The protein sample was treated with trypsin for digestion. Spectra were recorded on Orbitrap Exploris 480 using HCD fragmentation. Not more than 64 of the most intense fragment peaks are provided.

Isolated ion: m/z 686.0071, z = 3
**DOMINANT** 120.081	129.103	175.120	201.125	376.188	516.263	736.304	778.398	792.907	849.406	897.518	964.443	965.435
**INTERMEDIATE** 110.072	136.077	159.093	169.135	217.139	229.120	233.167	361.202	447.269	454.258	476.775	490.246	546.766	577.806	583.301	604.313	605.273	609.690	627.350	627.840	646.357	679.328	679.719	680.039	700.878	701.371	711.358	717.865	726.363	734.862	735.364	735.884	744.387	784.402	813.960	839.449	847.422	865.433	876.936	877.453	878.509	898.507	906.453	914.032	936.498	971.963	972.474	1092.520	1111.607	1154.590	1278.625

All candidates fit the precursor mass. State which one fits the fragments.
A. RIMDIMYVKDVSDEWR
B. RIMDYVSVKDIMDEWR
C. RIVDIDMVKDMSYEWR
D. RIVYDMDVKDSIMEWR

RIMDYVSVKDIMDEWR, candidate B. Matched b and y ions: 6 for A, 14 for B, 3 for C and 5 for D.

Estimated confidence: confident, 99%
Explained peaks:
b3 2+	201.13
y5	736.30
b6	778.40
y6	849.41
y1	175.12
b4	516.26
b10 2+	604.31
y8	1092.52
b7	865.43
b5	679.33
y3	490.25
y2	361.20
b7-H2O	847.42
b12-NH3 2+	717.87
y8 2+	546.77
W immonium	159.09
Y immonium	136.08
y10	1278.63
y4	605.27